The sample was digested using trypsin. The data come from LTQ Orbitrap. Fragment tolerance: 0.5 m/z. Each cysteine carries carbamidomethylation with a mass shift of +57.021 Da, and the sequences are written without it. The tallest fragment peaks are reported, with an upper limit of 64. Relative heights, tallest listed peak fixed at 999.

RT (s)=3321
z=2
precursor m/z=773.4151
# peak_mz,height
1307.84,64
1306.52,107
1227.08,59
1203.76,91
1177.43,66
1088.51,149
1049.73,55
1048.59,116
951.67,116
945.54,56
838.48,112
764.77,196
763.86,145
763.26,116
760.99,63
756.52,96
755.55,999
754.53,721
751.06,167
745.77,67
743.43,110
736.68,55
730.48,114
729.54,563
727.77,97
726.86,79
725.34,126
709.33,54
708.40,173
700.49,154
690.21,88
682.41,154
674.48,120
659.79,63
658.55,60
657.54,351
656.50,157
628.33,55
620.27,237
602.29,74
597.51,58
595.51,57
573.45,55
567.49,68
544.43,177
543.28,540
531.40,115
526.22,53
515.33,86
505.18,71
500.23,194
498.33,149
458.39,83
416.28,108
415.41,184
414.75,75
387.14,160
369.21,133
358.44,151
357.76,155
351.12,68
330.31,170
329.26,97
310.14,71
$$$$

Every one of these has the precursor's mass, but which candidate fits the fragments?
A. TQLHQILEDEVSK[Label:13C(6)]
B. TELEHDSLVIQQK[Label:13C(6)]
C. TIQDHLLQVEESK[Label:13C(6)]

C fits best. Matched b and y ions: 4 for A, 3 for B and 16 for C.

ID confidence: very strong
Annotation: 351.12 y3-H2O+; 369.21 y3+; 498.33 y4+; 597.51 y5+; 602.29 y10++; 657.54 y11-H2O++; 708.40 b6+; 709.33 b6+ iso1; 725.34 y6+; 838.48 y7+; 951.67 y8+; 1048.59 b9+; 1049.73 b9+ iso1; 1088.51 y9+; 1203.76 y10+